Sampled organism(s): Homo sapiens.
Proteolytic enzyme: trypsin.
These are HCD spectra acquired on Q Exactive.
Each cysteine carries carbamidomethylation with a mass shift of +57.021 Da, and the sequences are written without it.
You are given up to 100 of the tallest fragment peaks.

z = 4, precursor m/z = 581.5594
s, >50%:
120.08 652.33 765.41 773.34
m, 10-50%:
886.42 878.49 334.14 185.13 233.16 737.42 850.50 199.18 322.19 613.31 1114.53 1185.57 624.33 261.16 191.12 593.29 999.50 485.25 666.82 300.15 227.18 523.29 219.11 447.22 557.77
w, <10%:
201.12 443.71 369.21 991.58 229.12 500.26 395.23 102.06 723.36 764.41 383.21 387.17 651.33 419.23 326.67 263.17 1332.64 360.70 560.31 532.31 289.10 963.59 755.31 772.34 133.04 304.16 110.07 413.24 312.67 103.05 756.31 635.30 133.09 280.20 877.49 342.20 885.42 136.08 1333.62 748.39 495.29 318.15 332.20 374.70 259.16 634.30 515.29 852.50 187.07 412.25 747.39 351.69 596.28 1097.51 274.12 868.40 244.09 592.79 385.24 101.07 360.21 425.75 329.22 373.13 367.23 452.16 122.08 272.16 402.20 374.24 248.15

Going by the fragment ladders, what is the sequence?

Since the precursor at m/z 581.5594 has charge 4+, its neutral mass is 2322.208 Da.

y ladder from the C-terminus, baseline water + proton = 19.018:
y1 185.13: +166.11 = R(+10.01)
y2 322.19: +137.06 = H
y3 485.25: +163.06 = Y
y4 613.31: +128.06 = Q
y5 773.34: +160.03 = C(+57.02)
y6 886.42: +113.08 = L/I
y7 999.50: +113.08 = L/I
y8 1114.53: +115.03 = D
y9 1185.57: +71.04 = A
y10 1332.64: +147.07 = F
Final y -> MH+: 990.58 = a gap that this step does not resolve

b series, read from the N-terminus, starting from a proton (1.007):
b 280.20: +279.19 = a gap that this step does not resolve
b 395.23: +115.03 = D
b 523.29: +128.06 = Q
b 652.33: +129.04 = E
b 765.41: +113.08 = L/I
b 878.49: +113.08 = L/I
b 991.58: +113.09 = L/I

So far the sequence reads [gap 279.19]DQELLLFADLLCQYHR(+10.01), with masses in place of the unread parts. Each L may be isoleucine.

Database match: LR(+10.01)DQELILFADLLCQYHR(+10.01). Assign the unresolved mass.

The gap of 279.19 is LR(+10.01), calculated 279.193.
Calculated mass 2322.206 Da; observed 2322.208 Da.

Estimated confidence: near certain, 99%
Marked peaks:
Q immonium	101.07
E immonium	102.06
H immonium	110.07
F immonium	120.08
C(cam) immonium	133.04
Y immonium	136.08
y1	185.13
int(AD)	187.07
int(FA-CO)	191.12
int(LI-CO)	199.18
int(DL-CO)	201.12
int(FA)	219.11
int(LI)	227.18
int(DL)	229.12
int(LF-CO)	233.16
int(DQ)	244.09
int(LF)	261.16
b2-NH3	263.17
int(LC)	274.12
b2	280.20
int(CQ)	289.10
int(ADL)	300.15
b5-NH3++	318.15
y2	322.19
b5++	326.67
int(LFA)	332.20
int(FAD)	334.14
int(DLL)	342.20
a3	367.23
int(DQE)	373.13
int(ILF)	374.24
b6-NH3++	374.70
b6++	383.21
y5++	387.17
b3	395.23
int(ADLL)	413.24
y6++	443.71
int(LFAD)	447.22
int(CQY)	452.16
y3	485.25
a4	495.29
y7++	500.26
b4	523.29
y8++	557.77
y9++	593.29
y4-NH3	596.28
y4	613.31
a5	624.33
b5-NH3	635.30
b5	652.33
y10++	666.82
y11++	723.36
a6	737.42
y5-NH3	756.31
b6	765.41
y5	773.34
a7	850.50
b7	878.49
y6	886.42
a8	963.59
b8	991.58
y7	999.50
y8-NH3	1097.51
y8	1114.53
y9	1185.57
y10	1332.64